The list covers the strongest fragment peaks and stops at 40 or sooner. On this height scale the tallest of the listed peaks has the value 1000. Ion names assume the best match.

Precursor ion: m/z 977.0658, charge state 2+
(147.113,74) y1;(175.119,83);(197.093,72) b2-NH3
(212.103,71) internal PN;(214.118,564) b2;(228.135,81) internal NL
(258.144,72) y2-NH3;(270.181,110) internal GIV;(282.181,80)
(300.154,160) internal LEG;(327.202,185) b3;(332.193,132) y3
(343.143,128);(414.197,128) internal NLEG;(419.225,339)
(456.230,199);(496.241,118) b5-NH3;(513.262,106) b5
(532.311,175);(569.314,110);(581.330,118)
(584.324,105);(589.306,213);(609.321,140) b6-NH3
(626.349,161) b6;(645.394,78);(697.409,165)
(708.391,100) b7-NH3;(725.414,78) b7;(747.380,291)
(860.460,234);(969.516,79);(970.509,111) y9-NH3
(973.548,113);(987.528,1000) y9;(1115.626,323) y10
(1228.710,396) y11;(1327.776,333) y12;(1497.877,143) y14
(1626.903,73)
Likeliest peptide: VNLEGIVLKPNM(+15.99)IIAGQK (99%)
Intensity explained: 64%
Bonds covered: 10 of 17

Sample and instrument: The sample originates from Hyphomicrobium sp. MC8b. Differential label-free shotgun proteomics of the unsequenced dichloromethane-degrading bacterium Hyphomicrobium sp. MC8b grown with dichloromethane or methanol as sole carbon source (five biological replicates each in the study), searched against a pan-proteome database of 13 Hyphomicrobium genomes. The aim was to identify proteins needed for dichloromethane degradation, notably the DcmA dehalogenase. Protease: trypsin. Tandem mass spectra were obtained on Q Exactive HF.